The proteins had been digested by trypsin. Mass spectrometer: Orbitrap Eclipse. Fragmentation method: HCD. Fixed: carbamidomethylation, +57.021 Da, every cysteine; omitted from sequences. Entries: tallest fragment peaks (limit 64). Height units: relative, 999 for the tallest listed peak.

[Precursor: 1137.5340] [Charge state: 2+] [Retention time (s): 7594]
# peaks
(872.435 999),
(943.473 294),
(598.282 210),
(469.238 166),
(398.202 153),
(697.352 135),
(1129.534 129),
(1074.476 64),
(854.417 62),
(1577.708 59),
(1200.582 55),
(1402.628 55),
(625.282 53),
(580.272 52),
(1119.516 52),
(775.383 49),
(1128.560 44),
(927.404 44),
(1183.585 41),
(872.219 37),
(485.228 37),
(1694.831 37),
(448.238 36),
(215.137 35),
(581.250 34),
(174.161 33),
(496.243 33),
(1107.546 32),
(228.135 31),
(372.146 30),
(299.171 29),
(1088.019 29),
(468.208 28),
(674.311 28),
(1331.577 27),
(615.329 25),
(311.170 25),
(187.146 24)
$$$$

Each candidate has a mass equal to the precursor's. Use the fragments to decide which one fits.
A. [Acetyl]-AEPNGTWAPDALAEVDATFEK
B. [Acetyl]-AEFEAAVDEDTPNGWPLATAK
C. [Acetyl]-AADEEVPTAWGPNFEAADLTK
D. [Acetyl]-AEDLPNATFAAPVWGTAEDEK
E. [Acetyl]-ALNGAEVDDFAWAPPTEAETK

[Acetyl]-ALNGAEVDDFAWAPPTEAETK, listed as E.

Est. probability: 0.99
Interpreted peaks: 448.238 = y4 | 775.383 = y7 | 872.435 = y8 | 943.473 = y9 | 1129.534 = y10 | 1200.582 = y11 | 1577.708 = y14 | 398.202 = b4 | 469.238 = b5 | 598.282 = b6 | 697.352 = b7 | 927.404 = b9 | 1074.476 = b10 | 1331.577 = b12 | 1402.628 = b13 | 854.417 = y8-H2O | 580.272 = b6-H2O | 581.250 = b6-NH3 | 228.135 = internal-LN | 625.282 = internal-PPTEAE